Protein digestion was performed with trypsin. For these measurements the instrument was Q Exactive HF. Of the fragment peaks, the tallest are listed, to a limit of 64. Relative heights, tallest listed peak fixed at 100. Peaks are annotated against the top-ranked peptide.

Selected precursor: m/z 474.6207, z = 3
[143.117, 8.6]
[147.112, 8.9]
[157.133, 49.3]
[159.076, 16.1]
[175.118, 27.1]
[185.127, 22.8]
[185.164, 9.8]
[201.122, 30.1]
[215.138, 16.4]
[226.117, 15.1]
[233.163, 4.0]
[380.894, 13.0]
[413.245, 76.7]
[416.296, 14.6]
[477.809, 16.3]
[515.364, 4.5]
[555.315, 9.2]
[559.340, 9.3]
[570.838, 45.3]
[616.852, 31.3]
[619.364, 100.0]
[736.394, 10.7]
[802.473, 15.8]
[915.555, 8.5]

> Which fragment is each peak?
y1 +K (147.112) | y3 +LR (416.296) | y4 +V (515.364) | y7 +SAE (802.473) | y8 +I (915.555) | y10++ +PQ (570.838) | y10+++ (380.894) | y11++ +P (619.364) | y11+++ (413.245) | b2 +LA (185.127) | a2 (157.133) | int SA (159.076) | int IS (201.122) | int PQ (226.117)

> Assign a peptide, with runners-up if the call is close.
#1 LAPPQISAEVLRK - very high, 99%